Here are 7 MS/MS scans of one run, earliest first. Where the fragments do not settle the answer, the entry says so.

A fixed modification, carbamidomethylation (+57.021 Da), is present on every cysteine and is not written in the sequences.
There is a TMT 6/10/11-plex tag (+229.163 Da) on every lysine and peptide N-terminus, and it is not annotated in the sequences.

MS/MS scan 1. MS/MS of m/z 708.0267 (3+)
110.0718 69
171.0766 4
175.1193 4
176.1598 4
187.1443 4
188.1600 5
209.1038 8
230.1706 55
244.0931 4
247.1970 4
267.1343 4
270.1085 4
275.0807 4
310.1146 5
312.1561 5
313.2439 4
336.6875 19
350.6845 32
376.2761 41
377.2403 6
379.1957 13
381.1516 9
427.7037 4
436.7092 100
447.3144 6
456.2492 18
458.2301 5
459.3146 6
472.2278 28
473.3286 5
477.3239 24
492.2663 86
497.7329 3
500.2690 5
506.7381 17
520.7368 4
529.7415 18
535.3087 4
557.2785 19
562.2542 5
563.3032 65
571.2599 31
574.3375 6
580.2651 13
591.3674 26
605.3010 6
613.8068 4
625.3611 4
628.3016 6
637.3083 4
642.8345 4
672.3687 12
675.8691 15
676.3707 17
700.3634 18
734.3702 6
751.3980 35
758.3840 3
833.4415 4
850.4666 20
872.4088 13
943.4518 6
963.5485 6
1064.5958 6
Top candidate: FN(deam)AHGDAN(deam)TIVCNTK, 99%
Calculated monoisotopic mass: 2121.0566 Da | Organism: Mus musculus | Order taken from the database: none
Fragment ions:
- 376.2761: y1
- 477.3239: y2
- 591.3674: y3
- 751.3980: y4
- 850.4666: y5
- 963.5485: y6
- 1064.5958: y7
- 377.2403: b1
- 492.2663: b2
- 563.3032: b3
- 700.3634: b4
- 350.6845: b4^2
- 379.1957: b5^2
- 872.4088: b6
- 436.7092: b6^2
- 943.4518: b7
- 472.2278: b7^2
- 529.7415: b8^2
- 580.2651: b9^2
- 459.3146: y2-18
- 574.3375: y3-17
- 734.3702: y4-17
- 833.4415: y5-17
- 427.7037: b6-18^2
- 520.7368: b8-18^2
- 571.2599: b9-18^2
- 535.3087: a3
- 672.3687: a4
- 209.1038: internal-AH
- 244.0931: internal-GDA
- 275.0807: internal-CN
- 310.1146: internal-HGD
- 381.1516: internal-N(deam)AHG
- 110.0718: Imm-H
- 230.1706: whole tag

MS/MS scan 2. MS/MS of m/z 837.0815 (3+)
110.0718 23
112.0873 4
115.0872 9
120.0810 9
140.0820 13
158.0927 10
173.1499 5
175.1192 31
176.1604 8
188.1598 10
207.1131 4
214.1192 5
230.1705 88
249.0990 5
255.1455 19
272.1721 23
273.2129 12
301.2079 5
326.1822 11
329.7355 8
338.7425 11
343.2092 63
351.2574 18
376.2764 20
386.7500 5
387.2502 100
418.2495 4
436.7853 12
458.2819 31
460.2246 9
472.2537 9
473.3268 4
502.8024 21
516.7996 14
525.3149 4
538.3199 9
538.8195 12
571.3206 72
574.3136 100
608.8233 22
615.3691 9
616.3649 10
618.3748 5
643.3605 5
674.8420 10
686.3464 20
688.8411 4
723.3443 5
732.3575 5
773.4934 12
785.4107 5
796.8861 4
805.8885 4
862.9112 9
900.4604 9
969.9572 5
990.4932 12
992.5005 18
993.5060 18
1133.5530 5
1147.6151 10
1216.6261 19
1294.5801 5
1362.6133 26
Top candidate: AKDVCDS(-h2o)CSFNVDVEAPR, 90%
Calculated monoisotopic mass: 2508.2143 Da | Organism: Mus musculus | Order taken from the database: none
Fragment ions:
- 175.1192: y1
- 272.1721: y2
- 343.2092: y3
- 472.2537: y4
- 571.3206: y5
- 686.3464: y6
- 785.4107: y7
- 1133.5530: y10
- 1362.6133: y12
- 301.2079: b1
- 329.7355: b2^2
- 773.4934: b3
- 387.2502: b3^2
- 436.7853: b4^2
- 516.7996: b5^2
- 1147.6151: b6
- 574.3136: b6^2
- 608.8233: b7^2
- 688.8411: b8^2
- 732.3575: b9^2
- 805.8885: b10^2
- 862.9112: b11^2
- 969.9572: b13^2
- 158.0927: y1-17
- 255.1455: y2-17
- 326.1822: y3-17
- 723.3443: b9-18^2
- 796.8861: b10-18^2
- 273.2129: a1
- 214.1192: internal-NV
- 112.0873: Imm-R-17
- 120.0810: Imm-F
- 230.1705: whole tag

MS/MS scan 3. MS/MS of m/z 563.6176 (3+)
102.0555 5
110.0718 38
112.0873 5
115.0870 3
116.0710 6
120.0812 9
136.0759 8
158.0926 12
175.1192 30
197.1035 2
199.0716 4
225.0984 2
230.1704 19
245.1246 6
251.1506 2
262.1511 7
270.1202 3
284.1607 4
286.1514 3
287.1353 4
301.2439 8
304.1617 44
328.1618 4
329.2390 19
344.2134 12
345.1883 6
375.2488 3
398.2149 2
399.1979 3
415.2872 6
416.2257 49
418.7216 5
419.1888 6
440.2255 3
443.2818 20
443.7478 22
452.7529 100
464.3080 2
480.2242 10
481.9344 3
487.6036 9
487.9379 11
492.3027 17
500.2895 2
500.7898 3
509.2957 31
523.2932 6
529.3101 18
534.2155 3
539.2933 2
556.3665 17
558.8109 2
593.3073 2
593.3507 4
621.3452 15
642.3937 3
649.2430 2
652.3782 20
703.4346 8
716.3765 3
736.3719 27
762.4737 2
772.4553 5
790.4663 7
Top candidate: NVLFSHLDDN(deam)ER, 90%
Calculated monoisotopic mass: 1687.8369 Da | Order taken from the database: H6-L7
Fragment ions:
- 175.1192: y1
- 304.1617: y2
- 419.1888: y3
- 534.2155: y4
- 649.2430: y5
- 344.2134: b1
- 443.2818: b2
- 556.3665: b3
- 703.4346: b4
- 790.4663: b5
- 158.0926: y1-17
- 286.1514: y2-18
- 287.1353: y2-17
- 772.4553: b5-18
- 415.2872: a2
- 762.4737: a5
- 102.0555: Imm-E
- 110.0718: Imm-H
- 112.0873: Imm-R-17
- 120.0812: Imm-F
- 230.1704: whole tag

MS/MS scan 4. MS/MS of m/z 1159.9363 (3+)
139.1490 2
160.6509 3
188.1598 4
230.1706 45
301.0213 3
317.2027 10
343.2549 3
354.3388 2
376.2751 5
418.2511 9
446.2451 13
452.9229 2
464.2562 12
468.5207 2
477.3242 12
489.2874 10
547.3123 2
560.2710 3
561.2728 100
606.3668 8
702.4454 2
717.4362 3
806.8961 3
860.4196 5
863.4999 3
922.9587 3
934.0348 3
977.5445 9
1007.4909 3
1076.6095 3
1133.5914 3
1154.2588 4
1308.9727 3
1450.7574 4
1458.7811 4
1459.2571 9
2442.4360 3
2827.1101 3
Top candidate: SEN(deam)GLEFTSSGSANTETTKVNGSLETK via the M+1 peak, 85%; something else, 15%
Calculated monoisotopic mass: 3475.7775 Da | Organism: Mus musculus | Order taken from the database: G4-E6, T8-T18, G22-L24
Fragment ions:
- 376.2751: y1
- 477.3242: y2
- 606.3668: y3
- 863.4999: y6
- 977.5445: y7
- 1076.6095: y8
- 717.4362: y9^2
- 1458.7811: y24^2
- 317.2027: b1
- 446.2451: b2
- 561.2728: b3
- 860.4196: b6
- 1007.4909: b7
- 418.2511: a2
- 230.1706: whole tag

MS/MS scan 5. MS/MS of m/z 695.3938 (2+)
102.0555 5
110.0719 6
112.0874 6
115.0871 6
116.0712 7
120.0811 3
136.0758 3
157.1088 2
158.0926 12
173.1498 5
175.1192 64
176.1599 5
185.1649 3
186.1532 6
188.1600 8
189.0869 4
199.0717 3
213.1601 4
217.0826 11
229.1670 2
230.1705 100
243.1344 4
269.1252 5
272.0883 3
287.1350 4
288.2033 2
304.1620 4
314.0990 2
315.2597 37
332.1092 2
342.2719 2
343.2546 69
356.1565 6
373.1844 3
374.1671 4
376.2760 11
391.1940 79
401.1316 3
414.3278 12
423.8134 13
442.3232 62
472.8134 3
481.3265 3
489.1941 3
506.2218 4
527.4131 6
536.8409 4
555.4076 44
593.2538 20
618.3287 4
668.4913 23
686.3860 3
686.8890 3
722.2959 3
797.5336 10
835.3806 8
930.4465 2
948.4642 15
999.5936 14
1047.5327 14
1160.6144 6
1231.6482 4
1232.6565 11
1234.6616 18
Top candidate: LVIIESDSER, 75%; something else, 25%
Fragment ions:
- 175.1192: y1
- 304.1620: y2
- 391.1940: y3
- 506.2218: y4
- 593.2538: y5
- 722.2959: y6
- 835.3806: y7
- 948.4642: y8
- 1047.5327: y9
- 343.2546: b1
- 442.3232: b2
- 555.4076: b3
- 668.4913: b4
- 797.5336: b5
- 999.5936: b7
- 157.1088: y1-18
- 158.0926: y1-17
- 287.1350: y2-17
- 373.1844: y3-18
- 374.1671: y3-17
- 489.1941: y4-17
- 930.4465: y8-18
- 315.2597: a1
- 414.3278: a2
- 527.4131: a3
- 686.3860: precursor-18^2
- 185.1649: internal-VI-28
- 189.0869: internal-ES-28
- 199.0717: internal-ES-18
- 213.1601: internal-VI
- 217.0826: internal-ES
- 243.1344: internal-IE
- 314.0990: internal-ESD-18
- 332.1092: internal-ESD
- 102.0555: Imm-E
- 112.0874: Imm-R-17
- 230.1705: whole tag
- 686.8890: precursor-18^2+i

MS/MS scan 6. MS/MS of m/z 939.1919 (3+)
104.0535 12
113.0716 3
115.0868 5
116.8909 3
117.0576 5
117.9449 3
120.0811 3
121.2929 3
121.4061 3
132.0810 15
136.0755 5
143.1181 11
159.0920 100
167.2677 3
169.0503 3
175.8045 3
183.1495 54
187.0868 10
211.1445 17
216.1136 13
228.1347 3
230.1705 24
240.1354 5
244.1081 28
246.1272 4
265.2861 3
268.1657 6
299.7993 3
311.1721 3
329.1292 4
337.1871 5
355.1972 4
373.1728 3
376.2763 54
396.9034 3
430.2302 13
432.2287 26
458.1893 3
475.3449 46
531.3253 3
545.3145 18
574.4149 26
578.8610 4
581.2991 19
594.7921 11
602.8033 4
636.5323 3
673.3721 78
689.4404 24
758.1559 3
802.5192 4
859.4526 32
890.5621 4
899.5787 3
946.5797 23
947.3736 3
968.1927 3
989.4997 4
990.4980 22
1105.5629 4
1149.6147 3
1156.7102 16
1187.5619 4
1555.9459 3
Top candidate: SDLQWMRGIGWVPIGSLDVVK via the M+1 peak, 90%
Calculated monoisotopic mass: 2813.5668 Da | Organism: Mus musculus | Order taken from the database: S1-D2, R7-V12, P13-I14, G15-S16
Fragment ions:
- 376.2763: y1
- 475.3449: y2
- 574.4149: y3
- 689.4404: y4
- 802.5192: y5
- 946.5797: y7
- 1156.7102: y9
- 578.8610: y9^2
- 432.2287: b2
- 545.3145: b3
- 673.3721: b4
- 859.4526: b5
- 990.4980: b6
- 183.1495: internal-PI-28
- 211.1445: internal-PI
- 216.1136: internal-GW-28
- 228.1347: internal-GIG
- 244.1081: internal-GW
- 268.1657: internal-PIG
- 355.1972: internal-PIGS
- 373.1728: internal-GSLD
- 104.0535: Imm-M
- 159.0920: Imm-W
- 230.1705: whole tag

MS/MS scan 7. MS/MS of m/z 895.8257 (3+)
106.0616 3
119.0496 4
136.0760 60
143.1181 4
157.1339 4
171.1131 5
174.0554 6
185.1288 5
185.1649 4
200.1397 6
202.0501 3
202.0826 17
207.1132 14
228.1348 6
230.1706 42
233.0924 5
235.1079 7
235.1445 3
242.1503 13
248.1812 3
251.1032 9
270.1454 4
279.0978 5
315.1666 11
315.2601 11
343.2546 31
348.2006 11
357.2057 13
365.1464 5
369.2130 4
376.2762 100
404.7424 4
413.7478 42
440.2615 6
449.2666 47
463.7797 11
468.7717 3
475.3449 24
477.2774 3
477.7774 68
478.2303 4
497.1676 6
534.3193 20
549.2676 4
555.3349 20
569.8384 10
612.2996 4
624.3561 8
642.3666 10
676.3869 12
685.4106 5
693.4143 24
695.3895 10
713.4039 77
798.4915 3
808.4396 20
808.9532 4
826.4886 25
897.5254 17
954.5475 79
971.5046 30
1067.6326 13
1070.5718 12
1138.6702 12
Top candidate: LPDSALAGLAYSNLVYDW(diox)VK, 90%
Calculated monoisotopic mass: 2684.4467 Da | Organism: Mus musculus | Order taken from the database: P2-D3, Y11-L14
Fragment ions:
- 376.2762: y1
- 475.3449: y2
- 693.4143: y3
- 808.4396: y4
- 971.5046: y5
- 1070.5718: y6
- 343.2546: b1
- 555.3349: b3
- 642.3666: b4
- 713.4039: b5
- 826.4886: b6
- 897.5254: b7
- 954.5475: b8
- 1067.6326: b9
- 1138.6702: b10
- 676.3869: y3-17
- 624.3561: b4-18
- 695.3895: b5-18
- 315.2601: a1
- 685.4106: a5
- 798.4915: a6
- 143.1181: internal-GL-28
- 157.1339: internal-AL-28
- 171.1131: internal-GL
- 185.1288: internal-AL
- 200.1397: internal-NL-28
- 202.0826: internal-SN
- 207.1132: internal-AY-28
- 228.1348: internal-NL
- 233.0924: internal-YS-18
- 235.1079: internal-AY
- 242.1503: internal-LAG
- 251.1032: internal-YS
- 279.0978: internal-YD
- 315.1666: internal-SNL
- 365.1464: internal-YSN
- 478.2303: internal-YSNL
- 497.1676: internal-YDW(diox)
- 136.0760: Imm-Y
- 230.1706: whole tag

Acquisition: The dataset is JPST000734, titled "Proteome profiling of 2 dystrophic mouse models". The sample is from Mus musculus. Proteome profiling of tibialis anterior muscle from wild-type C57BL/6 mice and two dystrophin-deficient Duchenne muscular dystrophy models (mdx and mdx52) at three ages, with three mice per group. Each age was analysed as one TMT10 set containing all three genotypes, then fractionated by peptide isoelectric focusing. Muscle cryosections lysed in SDS, filter-aided digestion with trypsin, TMT10plex labelling, IPG-IEF pH 3.7-4.9 peptide fractionation; nanoLC C18 with DMSO/formic acid gradient, Q Exactive data-dependent top-5 HCD. Experimental condition: strain: C57BL/6 background; material: tibialis anterior muscle; health: mixed: healthy and Duchenne muscular dystrophy models; time: 80 weeks of age; multiplexed genotypes: wild type, mdx, mdx52 (3 mice each); fraction: IEF fraction 28. Protease for the digest: trypsin. Tandem mass spectra were obtained on Q Exactive by means of HCD fragmentation.